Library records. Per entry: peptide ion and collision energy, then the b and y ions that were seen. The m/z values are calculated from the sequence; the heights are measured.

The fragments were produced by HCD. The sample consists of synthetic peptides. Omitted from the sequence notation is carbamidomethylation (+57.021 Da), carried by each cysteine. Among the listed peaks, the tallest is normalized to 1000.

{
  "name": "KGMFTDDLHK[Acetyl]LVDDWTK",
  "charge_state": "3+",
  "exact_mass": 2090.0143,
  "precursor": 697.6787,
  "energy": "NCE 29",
  "ms2": [[147.113, 479, "y1"], [186.124, 53, "b2"], [248.160, 447, "y2"], [317.164, 43, "b3"], [434.240, 542, "y3"], [464.233, 64, "b4"], [523.242, 351, "b9²⁺"], [549.267, 425, "y4"], [592.309, 436, "y9²⁺"], [608.295, 1000, "b10²⁺"], [648.851, 862, "y10²⁺"], [664.294, 351, "y5"], [664.837, 468, "b11²⁺"], [680.307, 160, "b6"], [706.364, 181, "y11²⁺"], [714.371, 298, "b12²⁺"], [763.362, 532, "y6"], [763.878, 53, "y12²⁺"], [771.885, 213, "b13²⁺"], [795.334, 766, "b7"], [814.402, 277, "y13²⁺"], [829.398, 670, "b14²⁺"], [876.446, 819, "y7"], [887.936, 255, "y14²⁺"], [908.418, 617, "b8"], [922.438, 64, "b15²⁺"], [953.456, 287, "y15²⁺"], [972.962, 213, "b16²⁺"], [981.967, 755, "y16²⁺"], [1045.477, 245, "b9"], [1046.552, 777, "y8"], [1183.611, 128, "y9"]]
}

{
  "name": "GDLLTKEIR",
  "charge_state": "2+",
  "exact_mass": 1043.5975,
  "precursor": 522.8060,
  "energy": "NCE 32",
  "ms2": [[173.056, 40, "b2"], [175.119, 150, "y1"], [286.140, 370, "b3"], [288.203, 290, "y2"], [314.687, 20, "b6²⁺"], [323.698, 80, "y5²⁺"], [380.240, 160, "y6²⁺"], [399.224, 30, "b4"], [417.246, 130, "y3"], [436.782, 240, "y7²⁺"], [494.295, 70, "y8²⁺"], [500.271, 50, "b5"], [545.341, 280, "y4"], [628.366, 50, "b6"], [646.388, 1000, "y5"], [757.409, 60, "b7"], [759.472, 410, "y6"], [872.556, 50, "y7"]]
}

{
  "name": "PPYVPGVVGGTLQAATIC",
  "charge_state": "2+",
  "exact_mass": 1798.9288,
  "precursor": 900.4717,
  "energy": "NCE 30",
  "ms2": [[179.048, 1000, "y1"], [292.133, 590, "y2"], [358.176, 190, "b3"], [457.245, 670, "b4"], [710.387, 470, "b7"], [809.456, 680, "b8"], [866.477, 220, "b9"], [923.499, 250, "b10"], [1024.546, 570, "b11"], [1137.630, 350, "b12"], [1265.689, 220, "b13"]]
}

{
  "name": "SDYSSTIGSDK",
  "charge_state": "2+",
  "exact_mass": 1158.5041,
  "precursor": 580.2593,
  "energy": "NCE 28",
  "ms2": [[147.113, 30, "y1"], [203.066, 390, "b2"], [262.140, 50, "y2"], [349.172, 60, "y3"], [366.130, 180, "b3"], [406.193, 310, "y4"], [453.162, 90, "b4"], [479.230, 190, "y9²⁺"], [519.277, 140, "y5"], [620.325, 200, "y6"], [641.241, 10, "b6"], [707.357, 640, "y7"], [794.389, 1000, "y8"], [957.452, 570, "y9"], [1072.479, 40, "y10"]]
}

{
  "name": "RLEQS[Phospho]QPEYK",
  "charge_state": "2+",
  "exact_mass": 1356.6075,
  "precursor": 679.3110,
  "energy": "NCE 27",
  "ms2": [[147.113, 350, "y1"], [270.192, 90, "b2"], [310.176, 1000, "y2"], [399.235, 150, "b3"], [527.294, 140, "b4"], [536.271, 740, "y4"], [664.330, 180, "y5"], [822.351, 140, "b6"], [1048.446, 520, "b8"], [1211.509, 380, "b9"]]
}

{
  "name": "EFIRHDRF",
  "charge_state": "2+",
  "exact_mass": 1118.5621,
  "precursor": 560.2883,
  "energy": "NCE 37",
  "ms2": [[166.086, 567, "y1"], [277.118, 567, "b2"], [322.187, 933, "y2"], [422.233, 267, "y6²⁺"], [437.214, 167, "y3"], [477.749, 800, "b7²⁺"], [495.767, 267, "y7²⁺"], [546.303, 267, "b4"], [574.273, 633, "y4"], [683.362, 133, "b5"], [798.389, 1000, "b6"]]
}

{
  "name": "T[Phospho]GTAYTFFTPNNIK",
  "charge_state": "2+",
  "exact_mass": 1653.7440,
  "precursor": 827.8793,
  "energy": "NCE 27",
  "ms2": [[147.113, 70, "y1"], [239.043, 30, "b2"], [260.197, 50, "y2"], [340.090, 310, "b3"], [374.240, 30, "y3"], [411.128, 120, "b4"], [574.191, 70, "b5"], [585.336, 640, "y5"], [622.819, 10, "y10²⁺"], [686.383, 460, "y6"], [737.372, 20, "y13²⁺"], [833.452, 510, "y7"], [980.520, 560, "y8"], [1081.568, 1000, "y9"], [1244.631, 520, "y10"], [1315.668, 280, "y11"], [1473.737, 20, "y13"]]
}

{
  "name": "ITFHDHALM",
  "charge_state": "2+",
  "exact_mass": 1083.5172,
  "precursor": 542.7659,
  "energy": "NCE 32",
  "ms2": [[150.058, 580, "y1"], [215.139, 390, "b2"], [263.142, 400, "y2"], [376.180, 970, "b6²⁺"], [411.698, 1000, "b7²⁺"], [435.700, 160, "y7²⁺"], [468.240, 90, "b8²⁺"], [471.238, 140, "y4"], [486.224, 200, "y8²⁺"], [499.266, 50, "b4"], [586.265, 170, "y5"], [614.293, 190, "b5"], [723.324, 360, "y6"], [751.352, 600, "b6"], [822.389, 840, "b7"], [870.393, 330, "y7"], [935.473, 60, "b8"], [971.440, 260, "y8"]]
}

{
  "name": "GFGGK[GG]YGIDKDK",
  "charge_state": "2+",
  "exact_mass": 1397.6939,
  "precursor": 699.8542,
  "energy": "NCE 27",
  "ms2": [[147.113, 180, "y1"], [205.097, 60, "b2"], [262.140, 170, "y2"], [390.235, 230, "y3"], [505.262, 250, "y4"], [540.788, 200, "y8²⁺"], [561.278, 230, "b5"], [569.288, 350, "b10²⁺"], [597.809, 1000, "y10²⁺"], [626.801, 60, "b11²⁺"], [671.344, 420, "y11²⁺"], [675.367, 330, "y6"], [724.341, 140, "b6"], [838.430, 460, "y7"], [894.447, 140, "b8"], [1009.474, 200, "b9"], [1080.568, 90, "y8"], [1137.569, 150, "b10"], [1194.611, 300, "y10"], [1252.596, 170, "b11"]]
}

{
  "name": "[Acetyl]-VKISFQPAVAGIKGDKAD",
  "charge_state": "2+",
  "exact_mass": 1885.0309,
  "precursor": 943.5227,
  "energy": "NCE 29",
  "ms2": [[270.181, 140, "b2"], [333.177, 100, "y3"], [383.265, 300, "b3"], [470.297, 110, "b4"], [505.225, 130, "y5"], [542.313, 20, "b10²⁺"], [617.366, 50, "b5"], [633.320, 240, "y6"], [745.424, 140, "b6"], [746.404, 50, "y7"], [777.438, 40, "b15²⁺"], [803.426, 140, "y8"], [808.936, 50, "y16²⁺"], [841.485, 130, "b16²⁺"], [872.983, 260, "y17²⁺"], [874.463, 210, "y9"], [877.004, 150, "b17²⁺"], [913.514, 30, "b8"], [973.531, 70, "y10"], [1012.583, 50, "b9"], [1044.568, 40, "y11"], [1083.620, 30, "b10"], [1141.621, 1000, "y12"], [1269.680, 100, "y13"], [1381.820, 50, "b13"], [1416.748, 130, "y14"], [1503.780, 280, "y15"], [1616.864, 50, "y16"]]
}

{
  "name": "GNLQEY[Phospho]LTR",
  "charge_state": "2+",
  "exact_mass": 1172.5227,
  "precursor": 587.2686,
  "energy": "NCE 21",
  "ms2": [[172.072, 370, "b2"], [175.119, 100, "y1"], [276.167, 160, "y2"], [285.156, 460, "b3"], [389.251, 120, "y3"], [413.214, 150, "b4"], [445.194, 270, "y6²⁺"], [501.736, 980, "y7²⁺"], [542.257, 100, "b5"], [558.758, 80, "y8²⁺"], [632.280, 440, "y4"], [761.323, 1000, "y5"], [785.287, 40, "b6"], [889.382, 470, "y6"], [898.371, 60, "b7"], [999.418, 30, "b8"], [1002.466, 170, "y7"]]
}